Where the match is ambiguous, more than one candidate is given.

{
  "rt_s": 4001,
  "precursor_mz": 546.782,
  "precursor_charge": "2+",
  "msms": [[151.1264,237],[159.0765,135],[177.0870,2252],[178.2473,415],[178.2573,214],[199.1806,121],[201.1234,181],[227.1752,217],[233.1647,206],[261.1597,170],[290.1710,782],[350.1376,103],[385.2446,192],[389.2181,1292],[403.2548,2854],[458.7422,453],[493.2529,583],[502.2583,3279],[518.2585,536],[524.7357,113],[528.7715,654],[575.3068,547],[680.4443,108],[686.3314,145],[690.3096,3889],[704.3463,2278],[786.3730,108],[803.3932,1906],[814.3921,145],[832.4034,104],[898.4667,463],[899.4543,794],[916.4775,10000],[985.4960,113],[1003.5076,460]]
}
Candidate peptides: {"FLQEGDLISA": "99%"}
PTMs: none
Calculated monoisotopic mass: 1091.5499 Da
Matched intensity: 83%
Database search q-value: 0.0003
Protein match: Exosome complex component RRP4 (EXOSC2, Q13868)
Taxon: Homo sapiens
Observed mass: 1091.549 Da
Order not fixed by the main ion series: F1-L2, G5-D6
Peak identities: y2+ at 177.09, y3+ at 290.17, y4+ at 403.25, y6+ at 575.31, y7+ at 704.35, y8+ at 832.40, b2+ at 261.16, b3+ at 389.22, b4+ at 518.26, b6+ at 690.31, b7+ at 803.39, b8+ at 916.48, b9+ at 1003.51, y2-H2O+ at 159.08, y4-H2O+ at 385.24, y7-H2O+ at 686.33, y8-H2O+ at 814.39, b7-NH3+ at 786.37, b8-H2O+ at 898.47, b8-NH3+ at 899.45, b9-H2O+ at 985.50, a2+ at 233.16, int LI-CO at 199.18, int IS at 201.12, int LI at 227.18

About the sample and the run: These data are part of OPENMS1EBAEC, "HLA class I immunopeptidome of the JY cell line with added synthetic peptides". Organism: Homo sapiens. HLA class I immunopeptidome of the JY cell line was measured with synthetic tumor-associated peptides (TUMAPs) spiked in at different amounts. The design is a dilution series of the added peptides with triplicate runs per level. Sample conditions: strain: JY cell line. No protease step here; the peptides were measured undigested. Precursor fragmentation: CID.